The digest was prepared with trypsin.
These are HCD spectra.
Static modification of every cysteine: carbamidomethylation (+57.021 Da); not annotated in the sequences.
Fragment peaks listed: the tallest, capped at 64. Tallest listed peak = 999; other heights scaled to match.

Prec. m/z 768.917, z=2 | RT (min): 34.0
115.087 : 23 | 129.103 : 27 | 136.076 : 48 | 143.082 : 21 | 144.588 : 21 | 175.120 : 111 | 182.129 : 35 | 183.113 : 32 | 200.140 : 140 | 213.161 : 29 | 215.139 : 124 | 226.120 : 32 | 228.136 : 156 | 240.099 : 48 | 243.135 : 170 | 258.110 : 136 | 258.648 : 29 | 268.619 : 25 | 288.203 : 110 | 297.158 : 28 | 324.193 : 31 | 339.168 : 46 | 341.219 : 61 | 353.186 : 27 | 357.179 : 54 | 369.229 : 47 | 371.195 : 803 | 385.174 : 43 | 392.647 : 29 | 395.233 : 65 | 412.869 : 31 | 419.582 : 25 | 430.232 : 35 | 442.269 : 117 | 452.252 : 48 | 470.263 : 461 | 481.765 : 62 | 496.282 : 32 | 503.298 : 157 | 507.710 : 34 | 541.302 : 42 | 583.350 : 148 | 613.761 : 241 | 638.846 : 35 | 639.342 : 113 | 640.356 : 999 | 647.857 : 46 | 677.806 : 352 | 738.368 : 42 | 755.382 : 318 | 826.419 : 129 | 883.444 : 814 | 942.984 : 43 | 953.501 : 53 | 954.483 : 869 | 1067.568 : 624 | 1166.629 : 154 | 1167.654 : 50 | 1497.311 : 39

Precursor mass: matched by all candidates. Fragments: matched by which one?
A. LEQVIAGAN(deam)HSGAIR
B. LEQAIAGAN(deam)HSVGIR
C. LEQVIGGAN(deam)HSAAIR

A
Matching the b and y ions to the spectrum gives 15 for A, 6 for B and 12 for C.

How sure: 99%
Fragment annotation: y1 (175.120), y2 (288.203), y5 (503.298), y6 (640.356), y7 (755.382), y8 (826.419), y9 (883.444), y10 (954.483), y11 (1067.568), y12 (1166.629), y13++ (647.857), b2 (243.135), b3 (371.195), b4 (470.263), b5 (583.350), y13-H2O++ (638.846), y13-NH3++ (639.342), b3-H2O (353.186), b4-H2O (452.252), a2 (215.139), a4 (442.269), int QV-CO (200.140), int VI (213.161), int QV (228.136), int EQ-H2O (240.099), int EQ (258.110), int EQV-H2O (339.168), int QVI (341.219), int EQV (357.179)